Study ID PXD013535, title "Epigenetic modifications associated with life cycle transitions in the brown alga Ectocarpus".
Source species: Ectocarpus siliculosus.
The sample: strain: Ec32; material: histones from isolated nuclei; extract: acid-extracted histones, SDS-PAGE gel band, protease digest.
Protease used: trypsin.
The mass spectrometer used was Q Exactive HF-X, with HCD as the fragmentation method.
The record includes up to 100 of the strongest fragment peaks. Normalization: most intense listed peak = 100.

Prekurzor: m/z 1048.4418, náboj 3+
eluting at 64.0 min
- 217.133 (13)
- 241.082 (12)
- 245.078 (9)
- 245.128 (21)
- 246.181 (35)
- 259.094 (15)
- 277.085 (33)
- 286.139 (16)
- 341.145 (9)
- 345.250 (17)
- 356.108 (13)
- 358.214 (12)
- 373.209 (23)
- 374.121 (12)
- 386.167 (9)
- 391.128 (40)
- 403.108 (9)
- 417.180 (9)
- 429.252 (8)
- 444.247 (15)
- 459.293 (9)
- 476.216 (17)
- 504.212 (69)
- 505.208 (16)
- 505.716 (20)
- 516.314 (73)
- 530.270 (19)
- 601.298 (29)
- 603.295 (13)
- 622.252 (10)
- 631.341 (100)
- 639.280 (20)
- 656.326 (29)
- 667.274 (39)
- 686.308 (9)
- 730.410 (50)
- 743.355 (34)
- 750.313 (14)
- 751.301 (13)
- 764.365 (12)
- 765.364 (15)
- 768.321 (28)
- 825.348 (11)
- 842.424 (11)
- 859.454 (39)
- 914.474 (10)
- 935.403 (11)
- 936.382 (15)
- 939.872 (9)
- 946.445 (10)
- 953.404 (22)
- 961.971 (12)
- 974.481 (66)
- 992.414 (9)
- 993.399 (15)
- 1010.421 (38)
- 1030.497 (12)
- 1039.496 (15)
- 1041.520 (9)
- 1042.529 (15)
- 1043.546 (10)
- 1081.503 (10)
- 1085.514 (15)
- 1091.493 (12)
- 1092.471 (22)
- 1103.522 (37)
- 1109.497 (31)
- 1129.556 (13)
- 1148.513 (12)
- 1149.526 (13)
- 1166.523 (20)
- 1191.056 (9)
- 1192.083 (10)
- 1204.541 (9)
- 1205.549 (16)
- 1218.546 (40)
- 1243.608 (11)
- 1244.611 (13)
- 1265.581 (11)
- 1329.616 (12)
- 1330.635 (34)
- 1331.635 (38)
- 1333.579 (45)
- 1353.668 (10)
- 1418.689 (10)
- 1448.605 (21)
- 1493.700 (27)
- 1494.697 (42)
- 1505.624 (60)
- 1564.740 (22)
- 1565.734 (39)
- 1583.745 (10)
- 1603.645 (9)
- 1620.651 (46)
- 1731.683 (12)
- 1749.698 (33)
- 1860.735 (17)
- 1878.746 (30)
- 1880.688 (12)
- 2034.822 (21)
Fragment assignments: y2 +VK 246.18 | y3 +V 345.25 | y4 +N 459.29 | y5 +G 516.31 | y6 +D 631.34 | y7 +V 730.41 | y8 +E 859.45 | y9 +D 974.48 | y10 +E 1103.52 | y11 +D 1218.55 | y12 +D 1333.58 | y13 +D 1448.61 | y14 +G 1505.62 | y15 +D 1620.65 | y16 +E 1749.70 | y17 +E 1878.75 | y17++ 939.87 | y19 +GV 2034.82 | b2 +M(ox)E 277.09 | b3 +N 391.13 | b4 +L 504.21 | b5 +Y 667.27 | b6 +T 768.32 | b7 +G 825.35 | b8 +Q 953.40 | b9 +G 1010.42 | b10 +V 1109.50 | b11 +G 1166.52 | b12 +V 1265.58 | y8-NH3 842.42 | y10-H2O 1085.51 | y16-H2O 1731.68 | y17-H2O 1860.74 | b6-H2O 750.31 | b6-NH3 751.30 | b8-H2O 935.40 | b8-NH3 936.38 | b9-H2O 992.41 | b9-NH3 993.40 | b10-H2O 1091.49 | b10-NH3 1092.47 | b11-H2O 1148.51 | b13-CH4SO 1330.64 | a4 476.22 | a5 639.28 | a10 1081.50 | internal EE-H2O 241.08 | internal ED 245.08 | internal EE 259.09 | internal GVE 286.14 | internal EED-H2O 356.11 | internal EED 374.12 | internal VDGN 386.17 | internal DGDD 403.11 | b11-H2O 13C 1149.53 | b13-CH4SO 13C 1331.64
Top candidate: M(ox)ENLYTGQGVGVEEDGDDDEDEVDGNVVK
Confidence: firm, 99%
Modified residues: oxidation on M1
Theoretical neutral mass: 3142.3044 Da
Error: -0.3 ppm
Backbone bonds with an ion: 26 of 28
Protein: Large ribosomal subunit protein uL18 C-terminal eukaryotes domain-containing protein (Esi_0062_0008, D8LR22)
Position in protein: 124-152
Observed mass: 3142.304 Da
Stretches of unproven order: M1-E2, V28-K29
Another precursor seems to contribute: GDPFLAYSNSGAAVSPDAPEK, 2+, precursor 1046.99. Ions: y3 373.21 | b4 417.18 | y4 444.25 | b6 601.30 | y6 656.33 | y7 743.36 | b7 764.37 | y11 1041.52